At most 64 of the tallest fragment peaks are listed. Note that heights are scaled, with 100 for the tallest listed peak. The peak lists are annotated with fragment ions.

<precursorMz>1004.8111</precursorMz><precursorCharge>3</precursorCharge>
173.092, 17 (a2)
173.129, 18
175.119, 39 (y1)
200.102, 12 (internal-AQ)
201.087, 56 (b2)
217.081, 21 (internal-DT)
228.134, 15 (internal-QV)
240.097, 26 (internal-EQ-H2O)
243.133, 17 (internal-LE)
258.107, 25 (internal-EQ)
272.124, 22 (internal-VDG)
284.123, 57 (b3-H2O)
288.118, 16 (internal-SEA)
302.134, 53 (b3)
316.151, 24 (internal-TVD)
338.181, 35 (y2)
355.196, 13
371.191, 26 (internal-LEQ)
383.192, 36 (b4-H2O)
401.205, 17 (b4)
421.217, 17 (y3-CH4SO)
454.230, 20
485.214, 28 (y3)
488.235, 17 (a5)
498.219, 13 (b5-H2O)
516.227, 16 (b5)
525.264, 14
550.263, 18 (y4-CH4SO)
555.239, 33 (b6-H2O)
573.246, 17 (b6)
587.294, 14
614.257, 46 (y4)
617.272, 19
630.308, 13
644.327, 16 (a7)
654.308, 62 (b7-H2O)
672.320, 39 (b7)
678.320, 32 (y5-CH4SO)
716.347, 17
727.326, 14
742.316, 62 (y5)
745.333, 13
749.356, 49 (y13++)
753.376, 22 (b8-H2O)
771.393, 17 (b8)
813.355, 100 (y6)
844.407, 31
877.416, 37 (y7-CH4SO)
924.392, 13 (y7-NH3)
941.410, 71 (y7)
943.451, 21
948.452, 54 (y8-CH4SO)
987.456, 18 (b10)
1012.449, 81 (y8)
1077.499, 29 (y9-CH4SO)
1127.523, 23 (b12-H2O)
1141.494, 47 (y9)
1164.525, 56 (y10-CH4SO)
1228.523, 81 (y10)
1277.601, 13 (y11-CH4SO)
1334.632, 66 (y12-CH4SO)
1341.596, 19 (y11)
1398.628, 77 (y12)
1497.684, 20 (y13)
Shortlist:
* AETVDGVVDTSALEQVGLSEAQAQEM[Oxidation]YR (confidence 0.99)
Molecular formula: C125H202N34O50S | Calculated monoisotopic mass: 3011.4030 Da | Precursor mass error: +2.8 ppm | Intensity explained: 90% | Cleavages seen: 21 of 27 | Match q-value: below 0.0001

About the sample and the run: Protein cleavage by trypsin. Setup: Q Exactive, HCD.